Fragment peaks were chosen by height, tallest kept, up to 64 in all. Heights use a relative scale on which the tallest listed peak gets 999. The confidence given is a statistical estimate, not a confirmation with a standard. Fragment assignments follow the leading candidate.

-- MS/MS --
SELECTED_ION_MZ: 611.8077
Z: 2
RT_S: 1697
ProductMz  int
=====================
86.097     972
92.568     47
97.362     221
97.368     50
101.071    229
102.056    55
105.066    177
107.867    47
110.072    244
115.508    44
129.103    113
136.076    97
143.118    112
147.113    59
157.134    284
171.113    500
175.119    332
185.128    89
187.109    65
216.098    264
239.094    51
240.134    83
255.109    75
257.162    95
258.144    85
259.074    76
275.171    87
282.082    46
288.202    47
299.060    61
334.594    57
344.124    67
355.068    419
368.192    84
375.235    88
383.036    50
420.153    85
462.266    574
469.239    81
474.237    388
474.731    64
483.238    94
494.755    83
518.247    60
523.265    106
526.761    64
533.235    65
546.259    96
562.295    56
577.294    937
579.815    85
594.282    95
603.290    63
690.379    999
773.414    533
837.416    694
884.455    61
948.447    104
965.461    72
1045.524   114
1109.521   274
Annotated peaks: y1 +R 175.119, y2 +I 288.202, y3 +S 375.235, y4 +S 462.266, y5 +D 577.294, y6 +I 690.379, y7 +M[+15.9949] 837.416, y8 +Q 965.461, y8^2 483.238, y9^2 +S 526.761, y10 +G 1109.521, b2 +LG 171.113, b3 +S 258.144, b5 +QM[+15.9949] 533.235, y7-CH4SO 773.414, y8-NH3 948.447, y8-H2O^2 474.237, y8-NH3^2 474.731, y9-CH4SO^2 494.755, y9-NH3^2 518.247, y10-CH4SO 1045.524, y10-H2O^2 546.259, b3-H2O 240.134, b4-H2O 368.192, b5-CH4SO 469.239, a2 143.118, prec-NH3^2 603.290, int SQ 216.098, int GSQM[+15.9949] 420.153, imm L/I 86.097, imm Q 101.071
ID: LGSQM[+15.9949]IDSSIR 99%
Precursor mass error: -1.2 ppm
Intensity explained: 73%
Cleavages seen: 10 of 10
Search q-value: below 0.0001
From protein: ATP synthase subunit delta (atpH, A1B8N7)
Protein positions: 164-174
Measured neutral mass: 1221.601 Da
Order taken from the database: none

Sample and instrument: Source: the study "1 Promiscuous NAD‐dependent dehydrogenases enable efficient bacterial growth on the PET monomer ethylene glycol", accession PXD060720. Sample: Paracoccus denitrificans SD1. Protein cleavage by trypsin. Instrument used: Orbitrap Exploris 480. Fragmentation used: HCD.